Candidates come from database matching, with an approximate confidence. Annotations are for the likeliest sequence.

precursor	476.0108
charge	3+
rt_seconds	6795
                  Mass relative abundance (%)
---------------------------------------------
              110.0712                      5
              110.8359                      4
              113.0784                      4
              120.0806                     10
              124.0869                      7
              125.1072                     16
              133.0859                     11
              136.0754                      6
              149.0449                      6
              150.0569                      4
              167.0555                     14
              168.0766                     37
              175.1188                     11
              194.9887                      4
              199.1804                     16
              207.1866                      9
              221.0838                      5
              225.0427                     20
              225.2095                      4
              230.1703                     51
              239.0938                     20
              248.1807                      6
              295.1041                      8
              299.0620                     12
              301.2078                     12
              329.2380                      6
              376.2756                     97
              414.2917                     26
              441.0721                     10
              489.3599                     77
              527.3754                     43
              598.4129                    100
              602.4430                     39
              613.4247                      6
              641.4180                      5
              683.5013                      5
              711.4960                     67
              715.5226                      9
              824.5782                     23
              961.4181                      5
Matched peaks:
mz,ion
376.2756,y1 +K(tmt)
489.3599,y2 +L
602.4430,y3 +L
715.5226,y4 +L
301.2078,b1 +(tmt)-A
414.2917,b2 +L
527.3754,b3 +L
598.4129,b4 +A
711.4960,b5 +L
824.5782,b6 +L
683.5013,a5
230.1703,intact tag
Possible peptides:
  (tmt)-ALLALLLLK(tmt) - 0.99
Precursor error: +0.4 ppm
Species: Canis lupus
Precursor neutral mass: 1425.011 Da
Stretches of unproven order: none

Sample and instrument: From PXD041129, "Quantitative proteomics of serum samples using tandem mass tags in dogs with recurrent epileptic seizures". This one is from Canis lupus. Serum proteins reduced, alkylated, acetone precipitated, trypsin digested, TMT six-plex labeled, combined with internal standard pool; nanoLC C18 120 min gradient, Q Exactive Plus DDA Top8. Peptides were generated by digestion with trypsin.